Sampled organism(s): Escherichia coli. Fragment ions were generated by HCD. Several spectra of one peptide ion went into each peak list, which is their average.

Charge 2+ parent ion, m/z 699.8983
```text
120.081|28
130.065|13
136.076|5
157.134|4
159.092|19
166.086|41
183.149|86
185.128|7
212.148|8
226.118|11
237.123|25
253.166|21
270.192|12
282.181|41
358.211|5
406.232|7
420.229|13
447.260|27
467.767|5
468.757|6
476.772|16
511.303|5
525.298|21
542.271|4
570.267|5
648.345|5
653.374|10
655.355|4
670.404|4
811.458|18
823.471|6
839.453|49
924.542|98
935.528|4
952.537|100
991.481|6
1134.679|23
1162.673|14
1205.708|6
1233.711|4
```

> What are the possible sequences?
LRPQTGWLPLAF, 0.99

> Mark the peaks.
952.537 (b8), 924.542 (a8), 839.453 (b7), 282.181 (int PLA), 166.086 (y1), 120.081 (imm(F)), 447.260 (y4), 237.123 (y2), 1134.679 (a10), 525.298 (b9^2), 253.166 (b2-17), 159.092 (imm(W)), 811.458 (a7), 476.772 (b8^2), 1162.673 (b10), 420.229 (b7^2), 270.192 (b2), 226.118 (int PQ), 653.374 (b6), 185.128 (int LA), 1205.708 (a11), 570.267 (int PQTGW), 467.767 (b8-18^2), 157.134 (int LA-28), 1233.711 (b11)

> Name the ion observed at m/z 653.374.
The peak at m/z 653.374 comes from b6, that is, the first 6 residues (LRPQTG), charge 1+.

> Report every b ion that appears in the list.
b2, b6, b7, b8, b9, b10 and b11.